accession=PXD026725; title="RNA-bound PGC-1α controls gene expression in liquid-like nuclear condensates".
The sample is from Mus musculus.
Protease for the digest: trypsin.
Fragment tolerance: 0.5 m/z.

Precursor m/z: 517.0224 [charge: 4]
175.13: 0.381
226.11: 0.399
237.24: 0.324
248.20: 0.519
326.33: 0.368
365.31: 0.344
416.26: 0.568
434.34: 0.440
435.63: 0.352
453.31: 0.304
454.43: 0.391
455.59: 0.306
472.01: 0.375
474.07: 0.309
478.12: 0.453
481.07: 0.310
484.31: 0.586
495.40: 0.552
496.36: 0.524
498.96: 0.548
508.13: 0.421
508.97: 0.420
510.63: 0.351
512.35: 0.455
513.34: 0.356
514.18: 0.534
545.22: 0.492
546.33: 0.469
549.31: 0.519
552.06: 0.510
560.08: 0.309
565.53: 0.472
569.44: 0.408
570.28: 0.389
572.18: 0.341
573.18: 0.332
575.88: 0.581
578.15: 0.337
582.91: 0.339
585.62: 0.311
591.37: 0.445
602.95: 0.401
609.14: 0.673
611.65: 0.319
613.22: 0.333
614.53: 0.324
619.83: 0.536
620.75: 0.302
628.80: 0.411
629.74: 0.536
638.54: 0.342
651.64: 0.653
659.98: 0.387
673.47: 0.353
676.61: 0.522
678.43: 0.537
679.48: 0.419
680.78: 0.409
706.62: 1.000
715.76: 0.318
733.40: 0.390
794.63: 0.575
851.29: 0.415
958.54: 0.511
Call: IKVHSAGDKHNSIEDSVTK - confident, 99%
Modified residues: none
Formula: C87H145N27O31
Calculated mass: 2064.0600 Da
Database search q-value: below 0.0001
Organism: Mus musculus
Precursor neutral mass: 2064.060 Da
Fragment annotation: 248.20 y2, 434.34 y4, 549.31 y5, 565.53 y10(2+) or b5, 678.43 y6, 715.76 y13(2+), 794.63 y15(2+)